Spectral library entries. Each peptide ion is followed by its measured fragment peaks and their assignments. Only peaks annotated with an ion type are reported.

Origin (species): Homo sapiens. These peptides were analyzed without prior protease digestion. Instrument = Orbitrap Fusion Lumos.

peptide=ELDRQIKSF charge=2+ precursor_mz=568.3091
166.09 / 11 [y(1)], 215.14 / 21 [a(2)], 225.12 / 5 [b(2)-H2O], 235.11 / 6 [y(2)-H2O], 243.13 / 7 [b(2)]
253.12 / 31 [y(2)], 381.21 / 15 [y(3)], 624.31 / 8 [b(5)-H2O], 642.32 / 15 [b(5)], 727.41 / 29 [a(6)]
737.39 / 36 [b(6)-H2O], 755.40 / 77 [b(6)], 778.46 / 13 [y(6)], 865.49 / 12 [b(7)-H2O], 883.50 / 85 [b(7)]
942.54 / 7 [a(8)], 952.52 / 32 [b(8)-H2O], 970.53 / 100 [b(8)]
Conf.: very high, 99%

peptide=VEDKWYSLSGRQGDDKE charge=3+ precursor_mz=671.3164
148.06 / 9 [y(1)], 201.12 / 14 [a(2)], 229.12 / 28 [b(2)], 244.13 / 34 [internal DK], 276.16 / 7 [y(2)]
391.18 / 12 [y(3)], 658.32 / 18 [b(5)], 665.64 / 16 [prec-NH3+++], 762.34 / 13 [y(13)-NH3++], 811.39 / 12 [b(14)++]
1191.57 / 48 [y(11)], 1354.62 / 66 [y(12)], 1540.70 / 100 [y(13)], 1668.80 / 39 [y(14)], 1736.78 / 34 [b(15)]
1783.82 / 52 [y(15)]
Conf.: very high, 99%

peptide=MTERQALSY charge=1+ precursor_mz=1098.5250
233.09 / 14 [b(2)], 362.14 / 13 [b(3)], 490.24 / 15 [a(4)], 501.21 / 30 [b(4)-NH3], 518.24 / 100 [b(4)]
629.27 / 39 [b(5)-NH3], 646.30 / 10 [b(5)], 689.34 / 21 [a(6)], 700.31 / 66 [b(6)-NH3], 717.33 / 13 [b(6)]
720.37 / 30 [y(6)-NH3], 737.39 / 95 [y(6)], 802.42 / 34 [a(7)], 813.39 / 24 [b(7)-NH3], 830.41 / 19 [b(7)]
889.45 / 18 [a(8)], 917.45 / 40 [b(8)], 1080.51 / 75 [prec-H2O]
Conf.: very high, 99%

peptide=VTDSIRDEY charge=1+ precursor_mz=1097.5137
173.13 / 6 [a(2)], 201.12 / 9 [b(2)], 217.08 / 3 [internal TD], 286.10 / 5 [internal TDS-H2O], 304.11 / 5 [internal TDS]
316.15 / 5 [b(3)], 385.17 / 14 [b(4)-H2O], 403.18 / 15 [b(4)], 472.25 / 4 [internal DSIR], 498.26 / 5 [b(5)-H2O]
565.22 / 14 [y(4)-NH3], 582.25 / 8 [y(4)], 644.37 / 4 [a(6)], 655.34 / 4 [b(6)-NH3], 672.37 / 17 [b(6)]
695.34 / 5 [y(5)], 764.36 / 5 [y(6)-H2O], 770.37 / 6 [b(7)-NH3], 782.37 / 100 [y(6)], 787.39 / 22 [b(7)]
888.44 / 17 [a(8)], 897.39 / 8 [y(7)], 899.41 / 4 [b(8)-NH3], 916.44 / 20 [b(8)], 998.44 / 3 [y(8)]
1079.50 / 21 [prec-H2O], 1080.48 / 5 [prec-NH3]
Conf.: very high, 99%